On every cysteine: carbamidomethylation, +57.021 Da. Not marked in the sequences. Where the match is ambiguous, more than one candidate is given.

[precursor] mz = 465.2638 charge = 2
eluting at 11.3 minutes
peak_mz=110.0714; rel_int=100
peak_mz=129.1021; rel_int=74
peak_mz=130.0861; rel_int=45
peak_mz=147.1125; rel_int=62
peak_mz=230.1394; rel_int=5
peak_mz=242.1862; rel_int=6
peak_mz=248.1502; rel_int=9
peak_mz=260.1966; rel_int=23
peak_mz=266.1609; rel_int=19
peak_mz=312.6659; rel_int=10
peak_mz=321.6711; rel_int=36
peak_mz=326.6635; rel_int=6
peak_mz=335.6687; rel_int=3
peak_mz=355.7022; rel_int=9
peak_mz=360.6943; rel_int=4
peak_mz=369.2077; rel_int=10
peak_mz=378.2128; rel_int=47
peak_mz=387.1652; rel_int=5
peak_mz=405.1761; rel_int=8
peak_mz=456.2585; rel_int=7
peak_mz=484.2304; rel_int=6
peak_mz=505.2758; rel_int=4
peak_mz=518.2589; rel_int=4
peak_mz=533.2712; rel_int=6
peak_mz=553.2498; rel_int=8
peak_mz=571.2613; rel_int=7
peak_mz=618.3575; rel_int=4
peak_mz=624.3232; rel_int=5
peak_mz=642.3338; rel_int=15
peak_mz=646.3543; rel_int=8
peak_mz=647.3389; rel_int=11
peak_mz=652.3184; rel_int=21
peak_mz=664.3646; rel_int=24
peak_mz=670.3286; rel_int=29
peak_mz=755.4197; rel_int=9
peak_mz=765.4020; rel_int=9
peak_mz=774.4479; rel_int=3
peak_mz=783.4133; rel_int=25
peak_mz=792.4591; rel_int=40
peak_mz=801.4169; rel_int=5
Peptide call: HKW[Dioxidation]SVLK (probable, 90%)
Mods: dioxidation on W3; Calculated mass: 928.5131 Da; Precursor error: -0.0 ppm; Intensity explained: 81%; Cleavages seen: 6 of 6; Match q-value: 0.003; Protein: Cytochrome c1, heme protein, mitochondrial (CYC1, P08574); Organism: Homo sapiens; Residues the ladder does not order: none
Fragment matches:
| m/z | ion |
|---|---|
| 110.0714 | immonium H |
| 129.1021 | y1-H2O |
| 147.1125 | y1 |
| 130.0861 | y1-NH3 |
| 792.4591 | y6 |
| 670.3286 | b5 |
| 783.4133 | b6 |
| 664.3646 | y5 |
| 260.1966 | y2 |
| 652.3184 | b5-H2O |
| 266.1609 | b2 |
| 642.3338 | a5 |
| 647.3389 | y5-NH3 |
| 248.1502 | b2-H2O |
| 755.4197 | a6 |
| 765.4020 | b6-H2O |
| 553.2498 | b4-H2O |
| 646.3543 | y5-H2O |
| 405.1761 | int W[Dioxidation]SV |
| 571.2613 | b4 |
| 456.2585 | prec-H2O^2+ |
| 242.1862 | y2-H2O |
| 533.2712 | int KW[Dioxidation]SV |
| 484.2304 | b3 |
| 326.6635 | b5-H2O^2+ |
| 387.1652 | int W[Dioxidation]SV-H2O |
| 518.2589 | int W[Dioxidation]SVL |
| 774.4479 | y6-H2O |
| 335.6687 | b5^2+ |

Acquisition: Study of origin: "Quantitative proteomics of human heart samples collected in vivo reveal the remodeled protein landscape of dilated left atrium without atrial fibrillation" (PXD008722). The sample was taken from Homo sapiens. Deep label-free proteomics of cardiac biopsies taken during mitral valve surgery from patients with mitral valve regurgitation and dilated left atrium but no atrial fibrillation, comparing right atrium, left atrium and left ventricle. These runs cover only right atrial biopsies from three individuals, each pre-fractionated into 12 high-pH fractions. Enzyme used for proteolysis: trypsin. Mass spectrometer: Q Exactive. Fragmentation method: HCD.